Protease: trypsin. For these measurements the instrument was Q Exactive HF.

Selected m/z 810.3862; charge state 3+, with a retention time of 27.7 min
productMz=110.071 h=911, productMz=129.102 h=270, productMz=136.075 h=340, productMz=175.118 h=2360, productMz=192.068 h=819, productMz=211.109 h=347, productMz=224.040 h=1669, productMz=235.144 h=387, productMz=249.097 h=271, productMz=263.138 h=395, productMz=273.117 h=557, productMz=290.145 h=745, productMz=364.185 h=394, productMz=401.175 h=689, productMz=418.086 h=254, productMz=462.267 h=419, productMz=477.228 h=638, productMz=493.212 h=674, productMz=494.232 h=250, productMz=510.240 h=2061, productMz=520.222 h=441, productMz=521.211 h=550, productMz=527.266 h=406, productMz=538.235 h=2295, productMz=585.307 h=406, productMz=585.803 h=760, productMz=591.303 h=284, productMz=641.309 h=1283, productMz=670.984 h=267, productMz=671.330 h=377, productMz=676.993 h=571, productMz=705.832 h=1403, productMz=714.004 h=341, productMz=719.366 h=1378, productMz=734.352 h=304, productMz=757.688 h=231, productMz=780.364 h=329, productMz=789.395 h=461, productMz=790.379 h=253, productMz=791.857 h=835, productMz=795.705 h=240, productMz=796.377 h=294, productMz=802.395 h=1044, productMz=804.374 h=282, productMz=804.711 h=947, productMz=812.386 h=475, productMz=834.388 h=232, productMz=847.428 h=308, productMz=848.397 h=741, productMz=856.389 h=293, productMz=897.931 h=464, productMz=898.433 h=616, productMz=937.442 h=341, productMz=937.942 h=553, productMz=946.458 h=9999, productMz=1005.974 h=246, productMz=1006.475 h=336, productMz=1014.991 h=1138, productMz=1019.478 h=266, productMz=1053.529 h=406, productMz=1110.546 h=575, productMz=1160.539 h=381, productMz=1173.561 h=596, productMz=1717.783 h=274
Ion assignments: 175.118 y1 | 290.145 y2 | 591.303 y5 | 719.366 y7 | 834.388 y8 | 641.309 y11^2+ | 705.832 y12^2+ | 791.857 y14^2+ | 848.397 y15^2+ | 897.931 y16^2+ | 946.458 y17^2+ | 1014.991 y18^2+ | 757.688 y20^3+ | 273.117 b3 | 401.175 b4 | 538.235 b5 | 734.352 b7 | 847.428 b8 | 1019.478 b10 | 510.240 b10^2+ | 937.442 y17-H2O^2+ | 937.942 y17-NH3^2+ | 1005.974 y18-H2O^2+ | 1006.475 y18-NH3^2+ | 520.222 b5-H2O | 521.211 b5-NH3 | 804.374 prec-H2O^3+ | 804.711 prec-NH3^3+ | 110.071 H immonium | 136.075 Y immonium | 898.433 y16^2+ isotope
Top candidate: TGNQHPVLGDEYRQDGASLTDR
Probability: 99%
Chemical formula: C100H157N33O38 | Share of listed intensity explained: 68% | Bond coverage: 14 of 21 | Order taken from the database: T1-G2, G9-D10, Y12-Q14, G16-A17, S18-T20